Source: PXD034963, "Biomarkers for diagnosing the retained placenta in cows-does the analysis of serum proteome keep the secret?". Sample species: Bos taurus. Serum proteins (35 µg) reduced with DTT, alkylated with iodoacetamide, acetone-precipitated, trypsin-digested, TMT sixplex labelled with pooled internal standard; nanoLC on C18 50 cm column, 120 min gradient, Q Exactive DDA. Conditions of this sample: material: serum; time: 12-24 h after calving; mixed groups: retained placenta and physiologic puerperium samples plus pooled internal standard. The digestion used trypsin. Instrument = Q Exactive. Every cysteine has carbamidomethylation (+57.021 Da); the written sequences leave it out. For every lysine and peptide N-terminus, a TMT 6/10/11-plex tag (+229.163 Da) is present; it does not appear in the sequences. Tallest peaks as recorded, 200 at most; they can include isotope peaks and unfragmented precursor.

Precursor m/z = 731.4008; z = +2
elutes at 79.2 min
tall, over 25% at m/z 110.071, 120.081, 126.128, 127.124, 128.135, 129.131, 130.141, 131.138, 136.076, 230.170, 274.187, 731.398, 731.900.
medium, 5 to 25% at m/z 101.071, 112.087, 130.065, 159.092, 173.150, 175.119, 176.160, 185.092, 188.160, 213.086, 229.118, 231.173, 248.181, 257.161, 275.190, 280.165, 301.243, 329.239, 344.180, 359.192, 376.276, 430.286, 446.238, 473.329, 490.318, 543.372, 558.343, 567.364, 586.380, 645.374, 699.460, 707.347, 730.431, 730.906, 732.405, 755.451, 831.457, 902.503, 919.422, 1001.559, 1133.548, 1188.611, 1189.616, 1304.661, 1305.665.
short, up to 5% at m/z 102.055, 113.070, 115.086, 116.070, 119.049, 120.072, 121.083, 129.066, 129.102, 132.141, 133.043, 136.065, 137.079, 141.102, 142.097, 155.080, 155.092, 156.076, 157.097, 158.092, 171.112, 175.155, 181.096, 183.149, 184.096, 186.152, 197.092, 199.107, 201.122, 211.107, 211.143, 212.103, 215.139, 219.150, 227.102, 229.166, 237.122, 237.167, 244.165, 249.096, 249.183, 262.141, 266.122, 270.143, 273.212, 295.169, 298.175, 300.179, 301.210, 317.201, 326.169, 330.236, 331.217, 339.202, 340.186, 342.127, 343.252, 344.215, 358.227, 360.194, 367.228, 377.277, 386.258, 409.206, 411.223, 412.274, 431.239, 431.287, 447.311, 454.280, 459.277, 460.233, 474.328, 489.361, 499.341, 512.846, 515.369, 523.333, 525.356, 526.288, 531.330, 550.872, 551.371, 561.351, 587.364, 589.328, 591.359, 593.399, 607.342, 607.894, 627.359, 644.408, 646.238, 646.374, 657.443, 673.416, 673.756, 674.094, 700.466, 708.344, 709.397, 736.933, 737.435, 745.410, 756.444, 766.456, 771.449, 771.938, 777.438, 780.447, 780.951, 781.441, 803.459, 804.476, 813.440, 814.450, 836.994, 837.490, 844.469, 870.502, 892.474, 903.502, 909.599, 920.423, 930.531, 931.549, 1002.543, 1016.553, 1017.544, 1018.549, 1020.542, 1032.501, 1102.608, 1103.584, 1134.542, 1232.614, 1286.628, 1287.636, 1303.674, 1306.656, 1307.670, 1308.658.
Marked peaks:
tag reporter	130.141
tag reporter	126.128
tag reporter	131.138
whole tag	230.170
tag reporter	127.124
tag reporter	129.131
p^2	731.398
y2	274.187
p^2 isotope	731.900
tag reporter	128.135
immonium F	120.081
y1	175.119
p^2 2nd isotope	732.405
b1	329.239
b2	430.286
b3	543.372
a1	301.243
b9	1188.611
b6	902.503
y8	919.422
y2 isotope	275.190
y6	707.347
y10	1133.548
whole tag isotope	231.173
immonium R-NH3	112.087
b5	755.451
y4	446.238
y2-NH3	257.161
b9 isotope	1189.616
y1-NH3	158.092
b6 isotope	903.502
y10 isotope	1134.542
internal LPD	326.169
tag reporter isotope	132.141
y9	1032.501
b2 isotope	431.287
y6 isotope	708.344
a3	515.369
b7	1016.553
y8 isotope	920.423
immonium F isotope	121.083
b2-H2O	412.274
b3-H2O	525.356
Ranked matches:
#1 VTLPDFNGDVR: 99%
Modified residues: only the fixed ones
Formula: C62[13C]4H105N16[15N]O20
Intensity explained: 60%
Bonds covered: 8 of 10
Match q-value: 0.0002
Organism: Bos taurus
Measured neutral mass: 1460.787 Da